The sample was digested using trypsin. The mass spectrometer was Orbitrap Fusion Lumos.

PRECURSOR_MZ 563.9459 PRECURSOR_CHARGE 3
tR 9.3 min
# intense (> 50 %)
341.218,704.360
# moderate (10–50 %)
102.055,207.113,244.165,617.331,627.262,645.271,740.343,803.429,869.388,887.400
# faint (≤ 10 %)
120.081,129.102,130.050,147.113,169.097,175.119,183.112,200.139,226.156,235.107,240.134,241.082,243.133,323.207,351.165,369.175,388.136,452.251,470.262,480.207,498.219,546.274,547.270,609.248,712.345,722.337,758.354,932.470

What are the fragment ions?
- y1, 147.113
- y2, 244.165
- y3, 341.218
- y4, 470.262
- y5, 617.331
- y6, 704.360
- y7, 803.429
- y8, 932.470
- b5, 645.271
- b6, 758.354
- b7, 887.400
- y1-H2O, 129.102
- y2-H2O, 226.156
- y3-H2O, 323.207
- y4-H2O, 452.251
- b2-H2O, 240.134
- b3-H2O, 369.175
- b4-H2O, 498.219
- b5-H2O, 627.262
- b6-H2O, 740.343
- b7-H2O, 869.388
- a1, 102.055
- int(SF-CO), 207.113
- int(SF), 235.107
- int(EL), 243.133
- int(EEE), 388.136
- imm. F, 120.081

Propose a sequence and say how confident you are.
1. EKEEELEVSFEPPK: 99%

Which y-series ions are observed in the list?
y1, y2, y3, y4, y5, y6, y7 and y8.

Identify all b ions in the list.
b5, b6 and b7.

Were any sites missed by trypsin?
1 (after K2).

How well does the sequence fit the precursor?
theoretical_mz=563.9454; error=+0.8 ppm.